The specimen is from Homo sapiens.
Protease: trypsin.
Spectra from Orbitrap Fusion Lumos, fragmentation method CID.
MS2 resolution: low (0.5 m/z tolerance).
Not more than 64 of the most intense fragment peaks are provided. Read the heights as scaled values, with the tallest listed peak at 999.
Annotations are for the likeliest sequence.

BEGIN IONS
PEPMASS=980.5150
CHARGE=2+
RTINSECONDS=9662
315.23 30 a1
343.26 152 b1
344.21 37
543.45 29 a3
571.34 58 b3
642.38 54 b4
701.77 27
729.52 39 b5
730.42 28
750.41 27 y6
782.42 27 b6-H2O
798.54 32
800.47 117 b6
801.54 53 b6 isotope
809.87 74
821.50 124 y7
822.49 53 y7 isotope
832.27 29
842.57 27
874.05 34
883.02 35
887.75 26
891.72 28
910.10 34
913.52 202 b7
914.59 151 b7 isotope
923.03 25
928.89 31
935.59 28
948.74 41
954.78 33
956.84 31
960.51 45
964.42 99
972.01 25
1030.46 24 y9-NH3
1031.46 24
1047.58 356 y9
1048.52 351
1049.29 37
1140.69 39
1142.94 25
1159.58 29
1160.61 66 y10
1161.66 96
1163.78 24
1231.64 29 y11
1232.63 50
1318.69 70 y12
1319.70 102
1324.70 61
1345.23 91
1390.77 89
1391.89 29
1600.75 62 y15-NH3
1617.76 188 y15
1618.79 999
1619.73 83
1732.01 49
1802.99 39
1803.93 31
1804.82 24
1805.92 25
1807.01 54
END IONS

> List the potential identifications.
[+229.1629]-LPMASALPEALC[+57.0215]SQSR
Confidence: almost certain, 99%
Other contenders: none close

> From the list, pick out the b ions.
b1, b3, b4, b5, b6 and b7.

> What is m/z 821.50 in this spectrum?
m/z 821.50 is labelled y7, which refers to the last 7 residues (ALCSQSR), charge 1+.